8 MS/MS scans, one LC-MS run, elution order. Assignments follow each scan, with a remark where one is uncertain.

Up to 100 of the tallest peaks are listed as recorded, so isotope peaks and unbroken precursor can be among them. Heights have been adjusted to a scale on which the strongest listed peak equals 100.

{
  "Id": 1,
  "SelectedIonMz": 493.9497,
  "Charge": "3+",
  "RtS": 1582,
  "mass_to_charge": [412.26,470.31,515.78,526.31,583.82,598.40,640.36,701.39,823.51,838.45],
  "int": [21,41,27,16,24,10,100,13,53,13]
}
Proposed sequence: SILDNNPQKPVVR, probability 99%
Formula: C64H110N20O20 | Precursor error: +4.6 ppm | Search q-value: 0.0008 | Neutral mass: 1478.827 Da
Peak assignments: 470.31: y4; 598.40: y5; 823.51: y7; 412.26: y7^2; 526.31: y9^2; 583.82: y10^2; 640.36: y11^2

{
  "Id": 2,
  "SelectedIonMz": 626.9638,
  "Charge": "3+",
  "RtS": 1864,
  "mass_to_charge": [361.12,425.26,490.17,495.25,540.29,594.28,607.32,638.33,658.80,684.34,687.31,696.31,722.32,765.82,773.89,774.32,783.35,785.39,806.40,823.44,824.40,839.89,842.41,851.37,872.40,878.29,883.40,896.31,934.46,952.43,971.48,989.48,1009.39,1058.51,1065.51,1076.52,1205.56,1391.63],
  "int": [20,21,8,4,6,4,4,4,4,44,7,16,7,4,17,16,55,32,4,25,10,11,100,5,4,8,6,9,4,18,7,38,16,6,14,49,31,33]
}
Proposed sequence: LSIC(+71.04)GEESFGTGSDHIR, probability 90%
Formula: C78H123N23O29S | Precursor error: +6.3 ppm | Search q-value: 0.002 | Neutral mass: 1877.870 Da
Peak assignments: 425.26: y3; 540.29: y4; 684.34: y6; 785.39: y7; 842.41: y8; 989.48: y9; 495.25: y9^2; 1076.52: y10; 1205.56: y11; 1391.63: y13; 696.31: y13^2; 783.35: y14^2; 839.89: y15^2; 883.40: y16^2; 824.40: y8-H2O; 971.48: y9-H2O; 1058.51: y10-H2O; 594.28: y11-H2O^2; 658.80: y12-H2O^2; 687.31: y13-H2O^2; 774.32: y14-H2O^2; 872.40: b8-H2O; 361.12: int(C(+71.04)GE); 490.17: int(C(+71.04)GEE)

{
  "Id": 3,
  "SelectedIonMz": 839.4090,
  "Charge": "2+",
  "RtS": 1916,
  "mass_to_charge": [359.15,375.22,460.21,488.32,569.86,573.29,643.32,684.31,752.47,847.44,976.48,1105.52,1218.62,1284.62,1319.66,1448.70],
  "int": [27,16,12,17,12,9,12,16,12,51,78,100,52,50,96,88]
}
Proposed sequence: TQETLEEGC(+71.04)QLIDK, probability 70%
Neutral mass: 1676.803 Da
Peak assignments: 375.22: y3; 488.32: y4; 847.44: y7; 976.48: y8; 1105.52: y9; 1218.62: y10; 1319.66: y11; 1448.70: y12; 359.15: b3; 460.21: b4; 573.29: b5; 684.31: b6-H2O

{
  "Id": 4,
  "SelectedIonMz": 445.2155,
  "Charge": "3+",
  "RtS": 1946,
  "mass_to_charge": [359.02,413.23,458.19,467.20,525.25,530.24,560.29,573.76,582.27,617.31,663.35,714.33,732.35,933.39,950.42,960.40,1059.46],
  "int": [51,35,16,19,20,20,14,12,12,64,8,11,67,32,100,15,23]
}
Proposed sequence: GLNVW(+31.99)DGFTHR, probability 90%
Formula: C59H84N18O18 | Precursor error: +2.7 ppm | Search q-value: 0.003 | Neutral mass: 1332.625 Da
Peak assignments: 413.23: y3; 560.29: y4; 617.31: y5; 732.35: y6; 950.42: y7; 525.25: y8^2; 582.27: y9^2; 714.33: y6-H2O; 933.39: y7-NH3; 467.20: y7-NH3^2; 573.76: y9-NH3^2

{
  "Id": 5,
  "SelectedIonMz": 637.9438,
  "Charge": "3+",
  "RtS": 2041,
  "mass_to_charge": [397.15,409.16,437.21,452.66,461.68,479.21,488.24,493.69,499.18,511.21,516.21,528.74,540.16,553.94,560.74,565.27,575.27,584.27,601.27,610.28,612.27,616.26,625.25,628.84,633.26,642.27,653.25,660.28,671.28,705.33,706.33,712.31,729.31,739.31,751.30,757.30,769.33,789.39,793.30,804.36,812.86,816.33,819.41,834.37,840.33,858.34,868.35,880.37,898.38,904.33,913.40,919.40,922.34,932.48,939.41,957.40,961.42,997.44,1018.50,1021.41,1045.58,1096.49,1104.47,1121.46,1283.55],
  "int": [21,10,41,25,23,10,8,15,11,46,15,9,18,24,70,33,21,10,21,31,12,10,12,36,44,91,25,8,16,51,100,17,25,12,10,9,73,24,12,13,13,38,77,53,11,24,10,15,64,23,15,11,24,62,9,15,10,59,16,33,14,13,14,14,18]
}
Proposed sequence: SAENNLYVVEGM(+15.99)QFDR and an aluminium ion in place of three protons (+23.958 Da), position not fixed by the fragments, probability 90%
Neutral mass: 1910.810 Da
Peak assignments: 437.21: y3; 565.27: y4; 712.31: y5; 769.33: y6; 922.34: y7; 461.68: y7^2; 1021.41: y8; 511.21: y8^2; 560.74: y9^2; 1283.55: y10; 642.27: y10^2; 812.86: y13^2; 516.21: b5; 705.33: y6-CH4SO; 858.34: y7-CH4SO; 904.33: y7-H2O; 452.66: y7-H2O^2; 957.40: y8-CH4SO; 479.21: y8-CH4SO^2; 528.74: y9-CH4SO^2; 610.28: y10-CH4SO^2; 633.26: y10-H2O^2; 804.36: y13-NH3^2; 499.18: b5-NH3; 612.27: b6-NH3

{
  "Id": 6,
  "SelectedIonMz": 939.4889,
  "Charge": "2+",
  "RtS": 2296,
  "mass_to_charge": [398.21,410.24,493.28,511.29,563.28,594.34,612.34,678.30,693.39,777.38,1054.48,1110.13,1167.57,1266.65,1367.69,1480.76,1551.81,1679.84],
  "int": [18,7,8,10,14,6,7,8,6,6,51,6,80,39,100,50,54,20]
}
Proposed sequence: TPQALTVINYVDATESR, probability 99%
Formula: C81H132N22O29 | Precursor error: +5.4 ppm | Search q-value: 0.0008 | Neutral mass: 1876.963 Da
Peak assignments: 563.28: y5; 678.30: y6; 777.38: y7; 1054.48: y9; 1167.57: y10; 1266.65: y11; 1367.69: y12; 1480.76: y13; 1551.81: y14; 1679.84: y15; 398.21: b4; 511.29: b5; 612.34: b6; 493.28: b5-H2O; 594.34: b6-H2O; 693.39: b7-H2O

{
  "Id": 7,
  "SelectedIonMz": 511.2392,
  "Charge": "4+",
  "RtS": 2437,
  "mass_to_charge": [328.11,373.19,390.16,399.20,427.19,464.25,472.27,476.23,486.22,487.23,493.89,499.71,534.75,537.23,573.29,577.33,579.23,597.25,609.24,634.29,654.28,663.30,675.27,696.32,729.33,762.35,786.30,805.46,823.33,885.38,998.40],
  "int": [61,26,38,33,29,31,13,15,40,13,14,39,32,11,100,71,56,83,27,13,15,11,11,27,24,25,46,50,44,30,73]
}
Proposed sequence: NNLGWPYEPFQVPDDVK plus an aluminium ion in place of three protons (+23.958 Da), site not determined, probability 40%
Neutral mass: 2040.928 Da
Peak assignments: 597.25: y5; 696.32: y6; 486.22: y8^2; 534.75: y9^2; 729.33: y12^2; 399.20: b4; 579.23: y5-H2O; 373.19: int(PFQ); 390.16: int(PYE); 537.23: int(YEPF); 634.29: int(PYEPF); 762.35: int(PYEPFQ)

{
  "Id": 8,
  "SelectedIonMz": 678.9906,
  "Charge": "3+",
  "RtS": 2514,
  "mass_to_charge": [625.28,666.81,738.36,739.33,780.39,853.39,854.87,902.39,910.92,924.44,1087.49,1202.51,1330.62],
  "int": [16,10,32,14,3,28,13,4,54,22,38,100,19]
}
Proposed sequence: TIIDDFKDYADLC(+57.02)FE(+14.02)R, probability 70% or TIIDDFKDYADLC(+57.02)FER(+14.02), probability 15%
Neutral mass: 2033.950 Da
Peak assignments, taking the likeliest candidate: 625.28: y4; 738.36: y5; 853.39: y6; 924.44: y7; 1087.49: y8; 1202.51: y9; 1330.62: y10; 739.33: y11^2; 910.92: y14^2; 902.39: y14-NH3^2

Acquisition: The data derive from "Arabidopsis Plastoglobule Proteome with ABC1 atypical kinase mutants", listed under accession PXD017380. Sample origin: Arabidopsis thaliana. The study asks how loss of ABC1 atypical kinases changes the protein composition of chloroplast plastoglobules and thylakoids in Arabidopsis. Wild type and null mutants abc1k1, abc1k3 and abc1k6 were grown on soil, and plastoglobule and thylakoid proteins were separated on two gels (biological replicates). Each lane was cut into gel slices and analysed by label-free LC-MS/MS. Recorded for this sample: strain: Col-0; time: 2.5 weeks growth; medium: soil, 16 hour photoperiod. Enzyme: trypsin. The instrument in this experiment was Q Exactive.